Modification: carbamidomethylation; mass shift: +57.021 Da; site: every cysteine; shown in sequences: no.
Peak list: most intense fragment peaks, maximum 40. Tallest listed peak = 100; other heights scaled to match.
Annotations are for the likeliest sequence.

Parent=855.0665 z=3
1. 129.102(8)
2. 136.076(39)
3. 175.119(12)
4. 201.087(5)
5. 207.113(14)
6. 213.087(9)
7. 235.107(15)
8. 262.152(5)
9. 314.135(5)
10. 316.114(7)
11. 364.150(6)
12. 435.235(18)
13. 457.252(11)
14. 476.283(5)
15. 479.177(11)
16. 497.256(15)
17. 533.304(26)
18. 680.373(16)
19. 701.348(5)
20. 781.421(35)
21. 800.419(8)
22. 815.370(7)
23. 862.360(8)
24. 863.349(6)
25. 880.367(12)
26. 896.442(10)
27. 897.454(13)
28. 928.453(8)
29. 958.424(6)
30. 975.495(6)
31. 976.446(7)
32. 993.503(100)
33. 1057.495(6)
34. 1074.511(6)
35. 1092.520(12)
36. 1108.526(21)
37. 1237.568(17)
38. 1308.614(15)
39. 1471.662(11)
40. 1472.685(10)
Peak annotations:
136.076  Imm-Y
175.119  y1
201.087  int. AE
207.113  int. YA-CO
213.087  int. DP
235.107  int. YA
262.152  y2
314.135  int. PDT
316.114  int. AED
364.150  int. YAE
476.283  y4
479.177  int. YAED
497.256  y9^2
533.304  y5
680.373  y6
781.421  y7
862.360  b7-H2O
863.349  b7-NH3
880.367  b7
896.442  y8
975.495  y9-H2O
993.503  y9
1074.511  b9-H2O
1092.520  b9
1108.526  y10
1237.568  y11
1308.614  y12
1471.662  y13
Call: EYKTEDNLVYAEDPDTFGTLSR
Probability: 0.99
Modifications: none | Theoretical neutral mass: 2562.1762 Da | Mass error: +0.6 ppm | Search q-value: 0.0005 | Residues the ladder does not order: E1-N7, L8-V9, T19-L20

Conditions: Protease for the digest: trypsin. Instrument for these spectra: Orbitrap Fusion.